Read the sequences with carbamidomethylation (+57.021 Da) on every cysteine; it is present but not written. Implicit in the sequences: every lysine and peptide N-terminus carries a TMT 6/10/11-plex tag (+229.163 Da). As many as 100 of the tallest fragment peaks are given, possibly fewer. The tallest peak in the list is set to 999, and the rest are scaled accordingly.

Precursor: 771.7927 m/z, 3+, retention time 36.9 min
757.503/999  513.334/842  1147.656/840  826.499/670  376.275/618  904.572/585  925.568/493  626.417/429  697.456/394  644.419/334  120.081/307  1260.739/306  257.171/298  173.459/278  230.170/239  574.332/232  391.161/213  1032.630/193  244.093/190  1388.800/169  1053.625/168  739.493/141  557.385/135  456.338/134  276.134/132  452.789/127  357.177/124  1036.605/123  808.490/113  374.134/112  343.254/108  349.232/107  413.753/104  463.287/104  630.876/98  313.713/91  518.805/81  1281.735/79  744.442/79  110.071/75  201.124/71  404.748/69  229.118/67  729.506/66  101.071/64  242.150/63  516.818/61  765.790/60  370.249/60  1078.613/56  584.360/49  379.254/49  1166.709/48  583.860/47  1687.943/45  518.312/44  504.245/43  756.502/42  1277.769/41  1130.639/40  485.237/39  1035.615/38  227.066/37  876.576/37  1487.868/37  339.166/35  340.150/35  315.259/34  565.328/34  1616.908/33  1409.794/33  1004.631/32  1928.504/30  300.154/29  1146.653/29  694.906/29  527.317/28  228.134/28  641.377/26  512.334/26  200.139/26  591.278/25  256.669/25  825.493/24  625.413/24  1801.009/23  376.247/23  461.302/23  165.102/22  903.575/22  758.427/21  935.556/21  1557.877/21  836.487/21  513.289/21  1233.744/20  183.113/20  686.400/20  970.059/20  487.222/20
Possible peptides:
1. LLTSLFQDLQVEALHK, probability 0.99
PTMs: only the fixed ones
Formula: C101[13C]8H179N23[15N]2O29
Error: +2.3 ppm
Matched intensity: 86%
Backbone bonds with an ion: 15 of 15
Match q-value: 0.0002
Neutral mass: 2312.356 Da
Residues whose order the peaks leave open: none
Fragment annotation: 376.275 (y_1) | 513.334 (y_2) | 257.171 (y_2(2+)) | 626.417 (y_3) | 313.713 (y_3(2+)) | 697.456 (y_4) | 349.232 (y_4(2+)) | 826.499 (y_5) | 413.753 (y_5(2+)) | 925.568 (y_6) | 463.287 (y_6(2+)) | 1053.625 (y_7) | 527.317 (y_7(2+)) | 1166.709 (y_8) | 583.860 (y_8(2+)) | 1281.735 (y_9) | 641.377 (y_9(2+)) | 1409.794 (y_10) | 343.254 (b_1) | 456.338 (b_2) | 557.385 (b_3) | 644.419 (b_4) | 757.503 (b_5) | 904.572 (b_6) | 1032.630 (b_7) | 1147.656 (b_8) | 1260.739 (b_9) | 1388.800 (b_10) | 1487.868 (b_11) | 1616.908 (b_12) | 1687.943 (b_13) | 808.490 (y_5-H2O) | 404.748 (y_5-H2O(2+)) | 1035.615 (y_7-H2O) | 1036.605 (y_7-NH3) | 518.312 (y_7-H2O(2+)) | 518.805 (y_7-NH3(2+)) | 739.493 (b_5-H2O) | 1130.639 (b_8-NH3) | 315.259 (a_1) | 729.506 (a_5) | 876.576 (a_6) | 1004.631 (a_7) | 765.790 (p-H2O(3+)) | 183.113 (int(SL-H2O)) | 200.139 (int(QV-CO)) | 201.124 (int(SL)) | 228.134 (int(QV)) | 229.118 (int(DL)) | 242.150 (int(LQ)) | 244.093 (int(QD)) | 276.134 (int(FQ)) | 300.154 (int(VEA)) | 357.177 (int(QDL)) | 391.161 (int(FQD)) | 485.237 (int(QDLQ)) | 504.245 (int(LFQD)) | 101.071 (imm Q) | 110.071 (imm H) | 120.081 (imm F) | 230.170 (whole tag) | 584.360 (y_8(2+) iso1)

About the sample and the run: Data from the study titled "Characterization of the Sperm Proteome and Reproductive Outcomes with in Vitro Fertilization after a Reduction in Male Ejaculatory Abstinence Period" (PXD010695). The sample was prepared from Homo sapiens. Protease used: trypsin. Mass spectrometer: Orbitrap Fusion. Fragmentation method: HCD.